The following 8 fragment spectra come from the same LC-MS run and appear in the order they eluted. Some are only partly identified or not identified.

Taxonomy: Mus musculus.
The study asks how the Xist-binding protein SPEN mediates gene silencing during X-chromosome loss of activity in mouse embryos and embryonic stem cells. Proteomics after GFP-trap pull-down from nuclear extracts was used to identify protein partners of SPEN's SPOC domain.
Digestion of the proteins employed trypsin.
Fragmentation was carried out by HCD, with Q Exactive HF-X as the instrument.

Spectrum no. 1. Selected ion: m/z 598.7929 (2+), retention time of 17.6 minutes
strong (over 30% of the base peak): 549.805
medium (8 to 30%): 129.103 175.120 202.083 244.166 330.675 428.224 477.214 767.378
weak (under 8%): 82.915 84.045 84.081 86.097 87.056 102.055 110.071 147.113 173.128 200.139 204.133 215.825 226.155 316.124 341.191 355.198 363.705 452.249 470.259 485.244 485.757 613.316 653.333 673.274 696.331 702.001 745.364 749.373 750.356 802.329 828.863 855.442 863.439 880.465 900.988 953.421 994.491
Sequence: SNNLNTPNHGK via the M+1 peak
Probability: 90%
Molecular formula: C48H78N18O18; Matched intensity: 32%; Species: Mus musculus; Residues the ladder does not order: S1-N2, T6-N8
Identified fragments: 147.113 (y1) | 204.133 (y2) | 341.191 (y3) | 653.333 (y6) | 767.378 (y7) | 880.465 (y8) | 994.491 (y9) | 202.083 (b2) | 316.124 (b3) | 129.103 (y1-H2O) | 749.373 (y7-H2O) | 750.356 (y7-NH3) | 863.439 (y8-NH3) | 84.081 (immonium K-NH3) | 86.097 (immonium L/I) | 87.056 (immonium N) | 110.071 (immonium H)

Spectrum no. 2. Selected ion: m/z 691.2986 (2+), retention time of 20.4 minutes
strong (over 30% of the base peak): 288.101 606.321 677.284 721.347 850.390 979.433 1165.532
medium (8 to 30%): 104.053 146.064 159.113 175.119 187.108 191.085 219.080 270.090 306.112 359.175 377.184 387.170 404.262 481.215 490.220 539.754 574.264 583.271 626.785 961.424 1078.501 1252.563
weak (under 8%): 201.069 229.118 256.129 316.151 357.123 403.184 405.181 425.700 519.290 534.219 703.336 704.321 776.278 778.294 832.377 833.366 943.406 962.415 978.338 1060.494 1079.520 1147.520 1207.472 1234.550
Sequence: M(+15.99)S(-18.01)SVEEDSDTKR
Probability: 80%
Close rivals: M(+15.99)SS(-18.01)VEEDSDTKR 10%
The site of the modification is ambiguous.
Species: Mus musculus
Identified fragments (top candidate): 175.119 (y1) | 404.262 (y3) | 519.290 (y4) | 606.321 (y5) | 721.347 (y6) | 850.390 (y7) | 425.700 (y7^2) | 979.433 (y8) | 490.220 (y8^2) | 1078.501 (y9) | 539.754 (y9^2) | 1165.532 (y10) | 583.271 (y10^2) | 1234.550 (y11) | 776.278 (b7) | 978.338 (b9) | 1207.472 (b11) | 703.336 (y6-H2O) | 704.321 (y6-NH3) | 832.377 (y7-H2O) | 833.366 (y7-NH3) | 961.424 (y8-H2O) | 962.415 (y8-NH3) | 481.215 (y8-H2O^2) | 1060.494 (y9-H2O) | 1147.520 (y10-H2O) | 574.264 (y10-H2O^2) | 159.113 (int SV-CO) | 187.108 (int SV) | 229.118 (int VE) | 256.129 (int S(-18.01)SV) | 316.151 (int SVE) | 104.053 (immonium M)

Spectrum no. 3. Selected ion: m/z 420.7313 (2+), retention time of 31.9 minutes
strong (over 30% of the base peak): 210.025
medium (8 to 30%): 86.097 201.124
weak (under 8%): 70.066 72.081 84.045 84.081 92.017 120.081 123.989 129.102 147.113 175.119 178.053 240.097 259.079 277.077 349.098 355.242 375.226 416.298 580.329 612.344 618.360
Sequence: no reliable match

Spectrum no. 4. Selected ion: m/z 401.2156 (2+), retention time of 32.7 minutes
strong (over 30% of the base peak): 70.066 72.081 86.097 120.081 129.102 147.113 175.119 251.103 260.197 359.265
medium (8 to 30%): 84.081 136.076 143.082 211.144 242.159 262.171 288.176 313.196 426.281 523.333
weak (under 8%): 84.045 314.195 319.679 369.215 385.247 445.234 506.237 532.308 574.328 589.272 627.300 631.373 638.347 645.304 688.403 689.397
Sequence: DYPLASK(+8.01)
Probability: 60%
Identified fragments: 242.159 (y2) | 313.196 (y3) | 426.281 (y4) | 523.333 (y5) | 262.171 (y5^2) | 251.103 (a2) | 211.144 (int PL) | 369.215 (int PLAS) | 70.066 (immonium P) | 86.097 (immonium L/I) | 136.076 (immonium Y)

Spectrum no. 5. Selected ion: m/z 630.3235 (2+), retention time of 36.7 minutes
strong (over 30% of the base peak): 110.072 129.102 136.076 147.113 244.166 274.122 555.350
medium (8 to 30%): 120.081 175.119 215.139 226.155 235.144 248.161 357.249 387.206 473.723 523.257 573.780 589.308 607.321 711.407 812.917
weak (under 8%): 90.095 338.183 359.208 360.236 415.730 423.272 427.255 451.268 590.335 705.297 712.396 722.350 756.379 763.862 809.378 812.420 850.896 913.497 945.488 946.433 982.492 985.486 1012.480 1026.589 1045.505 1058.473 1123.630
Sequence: ITVHSS(+79.97)PPLTK
Probability: 95%
Molecular formula: C53H91N14O19P; Matched intensity: 43%; Species: Mus musculus; Residues the ladder does not order: P7-L9
Identified fragments: 147.113 (y1) | 248.161 (y2) | 555.350 (y5) | 722.350 (y6) | 809.378 (y7) | 946.433 (y8) | 473.723 (y8^2) | 1045.505 (y9) | 523.257 (y9^2) | 573.780 (y10^2) | 215.139 (b2) | 451.268 (b4) | 705.297 (b6) | 1012.480 (b9) | 129.102 (y1-H2O) | 711.407 (y7-H3PO4) | 607.321 (b6-H3PO4) | 423.272 (a4) | 338.183 (int TVH) | 110.072 (immonium H)

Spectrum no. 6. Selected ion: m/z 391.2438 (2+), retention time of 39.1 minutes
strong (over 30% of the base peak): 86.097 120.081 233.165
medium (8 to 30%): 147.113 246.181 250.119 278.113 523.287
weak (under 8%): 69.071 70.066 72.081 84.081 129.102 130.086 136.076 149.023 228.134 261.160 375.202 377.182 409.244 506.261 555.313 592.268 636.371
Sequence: IIDAALR(+10.01)
Probability: 25%
Identified fragments: 555.313 (y5) | 86.097 (immonium L/I)

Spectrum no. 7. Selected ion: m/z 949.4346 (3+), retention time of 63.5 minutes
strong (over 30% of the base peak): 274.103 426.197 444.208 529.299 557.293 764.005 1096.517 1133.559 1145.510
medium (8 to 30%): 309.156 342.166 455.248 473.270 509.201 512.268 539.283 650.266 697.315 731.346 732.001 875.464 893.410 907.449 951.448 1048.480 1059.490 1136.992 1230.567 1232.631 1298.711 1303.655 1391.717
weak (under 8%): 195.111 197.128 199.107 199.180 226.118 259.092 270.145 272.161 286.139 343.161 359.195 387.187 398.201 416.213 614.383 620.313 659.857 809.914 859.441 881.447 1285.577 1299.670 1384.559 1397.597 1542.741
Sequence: TGDLGIPPNPEDRSPS(+79.97)PEPIYNSEGK
Probability: 55%
Close rivals: TGDLGIPPNPEDRS(+79.97)PSPEPIYNSEGK 20%
The site of the modification is ambiguous.
Identified fragments (top candidate): 697.315 (y6) | 907.449 (y8) | 1397.597 (y12) | 1145.510 (y20^2) | 1230.567 (y22^2) | 274.103 (b3) | 387.187 (b4) | 444.208 (b5) | 557.293 (b6) | 1542.741 (y14-H3PO4) | 1096.517 (y20-H3PO4^2) | 1136.992 (y20-NH3^2) | 426.197 (b5-H2O) | 539.283 (b6-H2O) | 359.195 (a4) | 416.213 (a5) | 529.299 (a6) | 195.111 (int PP) | 286.139 (int GDL) | 309.156 (int PPN) | 343.161 (int GDLG)

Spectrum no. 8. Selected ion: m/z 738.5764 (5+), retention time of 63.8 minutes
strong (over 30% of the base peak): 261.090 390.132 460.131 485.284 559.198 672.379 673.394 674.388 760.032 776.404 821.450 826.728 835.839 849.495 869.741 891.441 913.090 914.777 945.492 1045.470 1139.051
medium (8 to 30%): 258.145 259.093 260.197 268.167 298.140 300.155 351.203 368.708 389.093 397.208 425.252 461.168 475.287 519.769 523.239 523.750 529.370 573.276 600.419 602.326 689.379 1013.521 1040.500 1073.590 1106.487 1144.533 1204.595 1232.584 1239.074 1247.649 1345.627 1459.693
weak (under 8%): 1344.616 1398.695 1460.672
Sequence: LRHTEVLPAEEENDSLGTESSHGAGALESAAGVLIK via the M+1 peak
Probability: 60%
Identified fragments: 260.197 (y2) | 529.370 (y5) | 914.777 (y28^3) | 368.708 (b6^2) | 849.495 (b7) | 425.252 (b7^2) | 258.145 (int SLG) | 298.140 (int PAE)